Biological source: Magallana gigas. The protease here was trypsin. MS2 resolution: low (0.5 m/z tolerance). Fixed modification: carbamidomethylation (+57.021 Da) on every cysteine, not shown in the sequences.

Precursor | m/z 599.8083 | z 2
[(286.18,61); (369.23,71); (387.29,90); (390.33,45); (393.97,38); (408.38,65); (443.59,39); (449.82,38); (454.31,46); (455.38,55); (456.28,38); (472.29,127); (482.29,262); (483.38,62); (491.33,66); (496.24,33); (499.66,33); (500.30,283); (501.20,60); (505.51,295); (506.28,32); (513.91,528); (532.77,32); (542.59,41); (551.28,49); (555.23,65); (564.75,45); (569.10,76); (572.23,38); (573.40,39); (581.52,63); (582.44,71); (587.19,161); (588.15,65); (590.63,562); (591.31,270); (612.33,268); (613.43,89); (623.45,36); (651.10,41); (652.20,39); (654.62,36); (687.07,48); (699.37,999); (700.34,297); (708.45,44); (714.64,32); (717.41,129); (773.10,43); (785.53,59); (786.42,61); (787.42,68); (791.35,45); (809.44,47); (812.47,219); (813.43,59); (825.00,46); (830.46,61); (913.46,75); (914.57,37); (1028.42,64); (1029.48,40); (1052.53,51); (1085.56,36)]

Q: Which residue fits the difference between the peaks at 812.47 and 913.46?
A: The gap is 100.99, which matches threonine (T), residue mass 101.05.

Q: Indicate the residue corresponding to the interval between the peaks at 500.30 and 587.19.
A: With a residue mass of 87.03, serine (S) matches the gap of 86.89.

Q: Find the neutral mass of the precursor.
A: It comes to 1197.602 Da, via (m/z − 1.00728) × 2.

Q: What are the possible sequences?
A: LGDTISGFFGGK
Chance of being right: 99%

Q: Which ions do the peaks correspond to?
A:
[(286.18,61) b3; (369.23,71) b4-H2O; (387.29,90) b4; (390.33,45) unknown; (393.97,38) unknown; (408.38,65) y4; (443.59,39) unknown; (449.82,38) unknown; (454.31,46) unknown; (455.38,55) unknown; (456.28,38) unknown; (472.29,127) a5; (482.29,262) b5-H2O; (483.38,62) b5-H2O isotope; (491.33,66) unknown; (496.24,33) unknown; (499.66,33) unknown; (500.30,283) b5; (501.20,60) b5 isotope; (505.51,295) unknown; (506.28,32) unknown; (513.91,528) unknown; (532.77,32) unknown; (542.59,41) unknown; (551.28,49) unknown; (555.23,65) y5; (564.75,45) unknown; (569.10,76) unknown; (572.23,38) unknown; (573.40,39) unknown; (581.52,63) unknown; (582.44,71) unknown; (587.19,161) b6; (588.15,65) b6 isotope; (590.63,562) parent-H2O++; (591.31,270) unknown; (612.33,268) y6; (613.43,89) y6 isotope; (623.45,36) unknown; (651.10,41) unknown; (652.20,39) unknown; (654.62,36) unknown; (687.07,48) unknown; (699.37,999) y7; (700.34,297) y7 isotope; (708.45,44) unknown; (714.64,32) unknown; (717.41,129) unknown; (773.10,43) unknown; (785.53,59) unknown; (786.42,61) unknown; (787.42,68) unknown; (791.35,45) b8; (809.44,47) unknown; (812.47,219) y8; (813.43,59) y8 isotope; (825.00,46) unknown; (830.46,61) unknown; (913.46,75) y9; (914.57,37) y9 isotope; (1028.42,64) y10; (1029.48,40) y10 isotope; (1052.53,51) b11; (1085.56,36) y11]